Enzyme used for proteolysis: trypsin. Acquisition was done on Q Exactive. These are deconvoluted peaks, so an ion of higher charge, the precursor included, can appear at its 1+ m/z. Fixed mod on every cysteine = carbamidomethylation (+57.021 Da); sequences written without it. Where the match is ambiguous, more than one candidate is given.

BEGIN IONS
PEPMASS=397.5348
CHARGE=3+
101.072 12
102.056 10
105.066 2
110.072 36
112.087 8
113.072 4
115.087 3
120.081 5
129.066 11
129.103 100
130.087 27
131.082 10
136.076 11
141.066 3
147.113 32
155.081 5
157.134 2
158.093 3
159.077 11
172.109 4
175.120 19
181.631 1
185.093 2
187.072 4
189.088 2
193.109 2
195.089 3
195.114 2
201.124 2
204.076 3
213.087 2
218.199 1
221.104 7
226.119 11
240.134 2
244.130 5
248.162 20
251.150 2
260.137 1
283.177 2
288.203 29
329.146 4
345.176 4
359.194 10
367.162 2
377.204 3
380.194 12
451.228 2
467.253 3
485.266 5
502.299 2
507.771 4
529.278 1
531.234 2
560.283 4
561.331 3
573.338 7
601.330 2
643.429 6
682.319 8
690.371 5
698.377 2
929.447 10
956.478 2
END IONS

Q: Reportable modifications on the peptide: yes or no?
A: No modifications to list.

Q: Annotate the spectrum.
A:
147.113	y1 +K
248.162	y2 +T
377.204	y3 +E
561.331	y5 +AL
690.371	y6 +E
467.253	y8++ +DK
560.283	y10++ +GE
129.066	b2 +AG
129.103	y1-H2O
130.087	y1-NH3
359.194	y3-H2O
101.072	a2
102.056	imm E

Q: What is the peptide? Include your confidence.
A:
  AGEDKEALETK, 99%

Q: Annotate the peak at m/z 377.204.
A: m/z 377.204 represents y3, namely the last 3 residues (ETK), charge 1+.

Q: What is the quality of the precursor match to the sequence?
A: The theoretical m/z is 397.5348, which gives an error of -0.1 ppm.

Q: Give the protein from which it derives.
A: MAR-binding filament-like protein 1 (MFP1, Q9LW85), residues 246 to 256; number of other genes with the same peptide: 3.

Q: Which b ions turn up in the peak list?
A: b2.